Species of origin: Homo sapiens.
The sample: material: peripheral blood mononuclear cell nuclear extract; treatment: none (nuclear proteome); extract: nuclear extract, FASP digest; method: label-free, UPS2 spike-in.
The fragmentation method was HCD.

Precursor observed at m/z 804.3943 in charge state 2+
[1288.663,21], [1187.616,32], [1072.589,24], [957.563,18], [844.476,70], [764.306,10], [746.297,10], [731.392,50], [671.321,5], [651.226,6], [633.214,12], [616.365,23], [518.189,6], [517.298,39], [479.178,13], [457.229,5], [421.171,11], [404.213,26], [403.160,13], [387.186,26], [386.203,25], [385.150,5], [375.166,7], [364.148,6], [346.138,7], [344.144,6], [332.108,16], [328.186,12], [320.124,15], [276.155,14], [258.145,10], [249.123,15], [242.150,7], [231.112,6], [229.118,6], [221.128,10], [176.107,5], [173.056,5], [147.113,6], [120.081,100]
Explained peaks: 120.081 = imm(F), 147.113 = y1, 173.056 = b2, 221.128 = internal FT-CO, 229.118 = internal DI, 231.112 = internal FT-H2O, 242.150 = internal IQ, 249.123 = internal FT, 258.145 = y2-H2O, 276.155 = y2, 320.124 = b3, 328.186 = internal IDV, 332.108 = internal TDD, 344.144 = internal DDI, 346.138 = internal DFT-H2O, 364.148 = internal DFT, 386.203 = y3-H2O, 387.186 = y3-NH3, 403.160 = b4-H2O, 404.213 = y3, 421.171 = b4, 457.229 = internal DDII, 479.178 = internal DFTD, 517.298 = y4, 518.189 = b5-H2O, 616.365 = y5, 633.214 = b6-H2O, 651.226 = b6, 731.392 = y6, 746.297 = b7-H2O, 764.306 = b7, 844.476 = y7, 957.563 = y8, 1072.589 = y9, 1187.616 = y10, 1288.663 = y11
Shortlist:
* GDFTDDIIDVIQEK (99%)
PTMs: none
Elemental formula: C70H110N16O27
Mass error: +0.9 ppm
Intensity explained: 97%
From protein: Density-regulated protein (DENR, O43583)
Residues: 168-181
Taxon: Homo sapiens
Order taken from the database: G1-D2